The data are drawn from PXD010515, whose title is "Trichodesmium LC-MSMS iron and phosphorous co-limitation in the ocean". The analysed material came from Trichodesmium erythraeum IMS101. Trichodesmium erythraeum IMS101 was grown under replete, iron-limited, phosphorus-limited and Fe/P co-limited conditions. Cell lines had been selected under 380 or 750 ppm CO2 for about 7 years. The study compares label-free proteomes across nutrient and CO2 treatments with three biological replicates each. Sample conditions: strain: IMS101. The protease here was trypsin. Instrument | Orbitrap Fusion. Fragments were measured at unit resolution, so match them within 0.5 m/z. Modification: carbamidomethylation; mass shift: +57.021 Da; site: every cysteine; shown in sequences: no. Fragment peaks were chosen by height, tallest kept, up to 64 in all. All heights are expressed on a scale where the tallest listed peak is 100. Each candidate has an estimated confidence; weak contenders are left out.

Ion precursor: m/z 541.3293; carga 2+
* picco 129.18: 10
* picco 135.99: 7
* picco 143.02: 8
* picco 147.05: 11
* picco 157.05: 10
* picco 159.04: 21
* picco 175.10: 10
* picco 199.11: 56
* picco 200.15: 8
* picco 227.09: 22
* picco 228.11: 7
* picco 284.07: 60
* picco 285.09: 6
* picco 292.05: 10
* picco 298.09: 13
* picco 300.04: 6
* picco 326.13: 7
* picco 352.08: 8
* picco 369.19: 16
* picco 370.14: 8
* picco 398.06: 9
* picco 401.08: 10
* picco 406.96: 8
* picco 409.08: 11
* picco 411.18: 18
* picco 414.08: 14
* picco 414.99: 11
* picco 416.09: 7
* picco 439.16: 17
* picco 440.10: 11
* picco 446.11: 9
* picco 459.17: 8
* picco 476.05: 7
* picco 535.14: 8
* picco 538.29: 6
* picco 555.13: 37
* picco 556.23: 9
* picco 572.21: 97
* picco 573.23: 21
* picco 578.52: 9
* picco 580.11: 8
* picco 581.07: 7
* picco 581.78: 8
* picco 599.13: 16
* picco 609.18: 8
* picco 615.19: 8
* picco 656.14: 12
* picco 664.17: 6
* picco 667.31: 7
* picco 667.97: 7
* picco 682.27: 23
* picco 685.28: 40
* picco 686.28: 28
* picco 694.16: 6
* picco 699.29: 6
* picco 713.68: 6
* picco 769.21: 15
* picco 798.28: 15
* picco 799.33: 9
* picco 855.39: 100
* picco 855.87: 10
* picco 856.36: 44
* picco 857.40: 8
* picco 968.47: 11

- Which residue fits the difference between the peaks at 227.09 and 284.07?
  Measured gap 56.98 versus residue mass 57.02: a match to glycine (G).

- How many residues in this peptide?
  Residue count: 9.

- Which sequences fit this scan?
  * LLGILPWNR: confident, 99%

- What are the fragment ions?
  y7 (855.39), y4 (572.21), b3 (284.07), a2 (199.11), y5 (685.28), b2 (227.09), imm W (159.04), y4 isotope (573.23), a4 (369.19), y6 (798.28), y8 (968.47), y1-H2O (157.05), y1 (175.10), y6 isotope (799.33), y5-H2O (667.31)

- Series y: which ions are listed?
  y1, y4, y5, y6, y7 and y8.

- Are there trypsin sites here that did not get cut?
  No, none.